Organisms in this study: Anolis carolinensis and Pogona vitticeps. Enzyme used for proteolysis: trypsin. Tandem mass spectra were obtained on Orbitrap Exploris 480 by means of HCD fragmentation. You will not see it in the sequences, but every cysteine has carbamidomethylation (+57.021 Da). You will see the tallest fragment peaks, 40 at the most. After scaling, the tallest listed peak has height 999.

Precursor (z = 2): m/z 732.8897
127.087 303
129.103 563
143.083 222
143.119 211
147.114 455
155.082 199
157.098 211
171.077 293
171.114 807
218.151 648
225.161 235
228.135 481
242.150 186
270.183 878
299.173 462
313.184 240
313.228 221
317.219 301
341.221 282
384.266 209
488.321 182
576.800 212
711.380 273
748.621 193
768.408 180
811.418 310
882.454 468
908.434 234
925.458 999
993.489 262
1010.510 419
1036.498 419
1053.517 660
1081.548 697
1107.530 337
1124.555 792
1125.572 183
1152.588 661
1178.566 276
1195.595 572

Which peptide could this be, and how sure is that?
- IGVAAQNCYK(carb)VAK, probability 90%

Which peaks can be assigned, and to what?
129.103 y_1-H2O, 143.083 internal-AA, 143.119 a_2, 147.114 y_1, 157.098 internal-GV, 171.114 b_2, 218.151 y_2, 228.135 internal-GVA, 242.150 internal-VAA, 270.183 b_3, 299.173 internal-GVAA, 317.219 y_3, 341.221 b_4, 488.321 y_4, 811.418 y_6, 908.434 y_7-NH3, 925.458 y_7, 1036.498 y_8-NH3, 1053.517 y_8, 1107.530 y_9-NH3, 1124.555 y_9, 1178.566 y_10-NH3, 1195.595 y_10

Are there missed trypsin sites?
No missed cleavages.